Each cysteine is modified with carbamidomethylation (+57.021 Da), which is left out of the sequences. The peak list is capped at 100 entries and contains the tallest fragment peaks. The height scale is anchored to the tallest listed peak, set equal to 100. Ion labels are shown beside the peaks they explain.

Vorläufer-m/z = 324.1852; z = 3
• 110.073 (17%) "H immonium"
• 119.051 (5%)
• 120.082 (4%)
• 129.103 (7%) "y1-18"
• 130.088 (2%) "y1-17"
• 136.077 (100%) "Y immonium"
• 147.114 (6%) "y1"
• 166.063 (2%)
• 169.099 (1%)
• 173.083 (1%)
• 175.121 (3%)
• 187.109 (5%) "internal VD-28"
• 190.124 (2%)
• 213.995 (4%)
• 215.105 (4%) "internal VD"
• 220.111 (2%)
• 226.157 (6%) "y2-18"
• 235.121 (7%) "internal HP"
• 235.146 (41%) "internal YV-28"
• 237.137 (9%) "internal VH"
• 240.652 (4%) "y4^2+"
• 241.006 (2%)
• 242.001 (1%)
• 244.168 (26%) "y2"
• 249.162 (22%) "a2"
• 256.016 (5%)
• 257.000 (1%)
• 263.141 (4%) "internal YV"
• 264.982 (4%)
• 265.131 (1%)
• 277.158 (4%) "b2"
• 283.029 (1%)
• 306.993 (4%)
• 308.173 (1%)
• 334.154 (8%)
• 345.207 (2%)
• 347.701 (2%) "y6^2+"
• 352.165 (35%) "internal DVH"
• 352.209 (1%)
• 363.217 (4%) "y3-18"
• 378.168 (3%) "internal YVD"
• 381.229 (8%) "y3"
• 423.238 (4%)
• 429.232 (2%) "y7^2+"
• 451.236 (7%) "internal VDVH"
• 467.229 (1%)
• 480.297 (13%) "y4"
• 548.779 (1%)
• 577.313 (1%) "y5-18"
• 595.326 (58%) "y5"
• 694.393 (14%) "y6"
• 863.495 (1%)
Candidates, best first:
* LYVDVHPK: 99%
Elemental formula: C46H71N11O12 | Explained intensity: 87%

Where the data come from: Material from Homo sapiens was analysed. Fragmentation method: HCD.